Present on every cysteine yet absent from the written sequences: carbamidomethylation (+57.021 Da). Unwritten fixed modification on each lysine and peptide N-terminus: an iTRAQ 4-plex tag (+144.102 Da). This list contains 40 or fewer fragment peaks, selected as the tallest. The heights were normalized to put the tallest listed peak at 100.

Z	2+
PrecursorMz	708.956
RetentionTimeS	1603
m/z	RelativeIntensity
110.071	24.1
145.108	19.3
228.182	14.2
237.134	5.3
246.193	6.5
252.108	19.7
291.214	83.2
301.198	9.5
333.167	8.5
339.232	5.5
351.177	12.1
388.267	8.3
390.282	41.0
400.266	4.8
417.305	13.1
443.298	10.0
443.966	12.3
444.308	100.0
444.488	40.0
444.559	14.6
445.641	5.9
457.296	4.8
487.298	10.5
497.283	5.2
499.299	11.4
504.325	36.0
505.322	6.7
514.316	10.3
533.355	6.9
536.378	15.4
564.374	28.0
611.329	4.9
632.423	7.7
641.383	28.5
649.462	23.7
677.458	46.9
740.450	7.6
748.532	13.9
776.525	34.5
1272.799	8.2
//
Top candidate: KFLVHNVK, 0.99
Elemental formula: C59[13C]9H113N16[15N]3O13
Theoretical neutral mass: 1415.8978 Da
Bonds covered: 7 of 7
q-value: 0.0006
From protein: Large ribosomal subunit protein eL32 (RPL32, P62910)
Position in protein: 76-83
Protein's organism: Homo sapiens
Observed mass: 1415.897 Da
Peak annotations: 291.214 y_1, 677.458 b_3, 390.282 y_2, 504.325 y_3, 776.525 b_4, 641.383 y_4, 564.374 b_2, 110.071 imm(H), 649.462 a_3, 252.108 int(HN), 145.108 intact tag, 536.378 a_2, 748.532 a_4, 417.305 b_1, 351.177 int(VHN), 487.298 y_3-17, 514.316 b_6^2+, 740.450 y_5, 237.134 int(VH), 497.283 int(FLVH), 457.296 b_5^2+

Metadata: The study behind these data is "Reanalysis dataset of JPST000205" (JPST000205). The material is from Homo sapiens. Sample details: strain: HCT116; material: cells; health: colorectal cancer; itraq mix: metastatic clone (116, 117) vs non-metastatic parent clone (114, 115). Proteins were subjected to digestion with trypsin. Instrument of acquisition: LTQ Orbitrap Velos.